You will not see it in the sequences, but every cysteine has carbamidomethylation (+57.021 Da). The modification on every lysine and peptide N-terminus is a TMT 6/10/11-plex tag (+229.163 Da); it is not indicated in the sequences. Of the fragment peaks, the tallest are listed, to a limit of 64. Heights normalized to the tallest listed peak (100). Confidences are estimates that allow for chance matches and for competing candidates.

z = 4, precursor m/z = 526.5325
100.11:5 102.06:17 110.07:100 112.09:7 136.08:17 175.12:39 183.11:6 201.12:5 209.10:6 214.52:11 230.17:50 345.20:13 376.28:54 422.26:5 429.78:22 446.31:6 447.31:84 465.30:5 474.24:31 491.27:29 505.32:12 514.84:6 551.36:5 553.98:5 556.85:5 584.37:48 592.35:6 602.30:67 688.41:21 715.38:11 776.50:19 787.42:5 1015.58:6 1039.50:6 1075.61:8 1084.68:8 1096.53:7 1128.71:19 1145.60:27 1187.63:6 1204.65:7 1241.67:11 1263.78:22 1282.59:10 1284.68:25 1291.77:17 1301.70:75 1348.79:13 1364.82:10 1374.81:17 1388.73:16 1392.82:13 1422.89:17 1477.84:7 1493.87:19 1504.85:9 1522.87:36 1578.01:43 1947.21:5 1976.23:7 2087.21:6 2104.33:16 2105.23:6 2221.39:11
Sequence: DEQLSPEEEEKRR (very strong, 99%)
Chemical formula: C82[13C]8H149N23[15N]2O32; Mass error: -0.0 ppm; Intensity explained: 30%; Protein's organism: Homo sapiens; Stretches of unproven order: E8-R12
Fragment matches: 1301.70 [y8+]; 602.30 [b3+]; 230.17 [cleaved tag]; 175.12 [y1+]; 474.24 [b2+]; 1284.68 [y8-NH3+]; 102.06 [immonium E]; 1388.73 [y9+]; 345.20 [b1+]; 715.38 [b4+]; 1075.61 [y6+]; 1204.65 [y7+]; 112.09 [immonium R-NH3]; 1187.63 [y7-NH3+]

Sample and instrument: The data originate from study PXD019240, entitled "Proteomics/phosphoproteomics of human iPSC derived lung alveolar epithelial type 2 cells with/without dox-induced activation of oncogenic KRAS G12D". Sample origin: Homo sapiens. Sample details: strain: iPSC line with NKX2-1 GFP and SFTPC tdTomato reporters; material: iPSC-derived alveolar epithelial type 2 cells; genotype: doxycycline-inducible KRAS G12D in AAVS1; extract: whole proteome; tmt mix: doxycycline vs vehicle. The protease here was trypsin. Acquisition instrument: Q Exactive HF-X. Processing: isotope clusters collapsed and converted to charge 1; other peaks left as measured.